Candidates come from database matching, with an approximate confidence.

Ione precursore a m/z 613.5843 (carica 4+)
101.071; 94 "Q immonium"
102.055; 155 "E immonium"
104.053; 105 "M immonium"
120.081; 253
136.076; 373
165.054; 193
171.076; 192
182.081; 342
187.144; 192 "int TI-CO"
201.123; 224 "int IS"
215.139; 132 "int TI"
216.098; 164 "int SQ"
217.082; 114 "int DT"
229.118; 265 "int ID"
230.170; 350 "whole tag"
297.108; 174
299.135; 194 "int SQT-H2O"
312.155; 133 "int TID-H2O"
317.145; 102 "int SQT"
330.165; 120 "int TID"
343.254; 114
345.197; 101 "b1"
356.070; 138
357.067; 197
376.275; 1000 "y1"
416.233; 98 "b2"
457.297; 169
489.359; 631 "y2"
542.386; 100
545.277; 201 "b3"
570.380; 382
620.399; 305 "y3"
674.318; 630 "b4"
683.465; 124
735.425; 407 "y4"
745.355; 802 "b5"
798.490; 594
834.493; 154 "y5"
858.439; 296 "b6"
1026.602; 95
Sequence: [+229.1629]-DAEEAISQTIDTIVDMIK[+229.1629] selected as M+1 - 99%
Monoisotopic mass: 2449.3028 Da | Share of listed intensity explained: 67% | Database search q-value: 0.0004 | Protein: Collagen alpha-1(VI) chain (COL6A1, P12109) | Species: Homo sapiens | Stretches of unproven order: S7-I13

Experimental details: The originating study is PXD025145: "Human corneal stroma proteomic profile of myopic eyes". The sample material stems from Homo sapiens. The sample: run type: fraction series; material: corneal stroma tissue (surgical lenticule); clinical group: myopia; tmt channels: low myopia (3 pools) and high myopia (3 pools); fraction: fraction 5. The enzyme used for digestion was trypsin. Acquired on Q Exactive with HCD.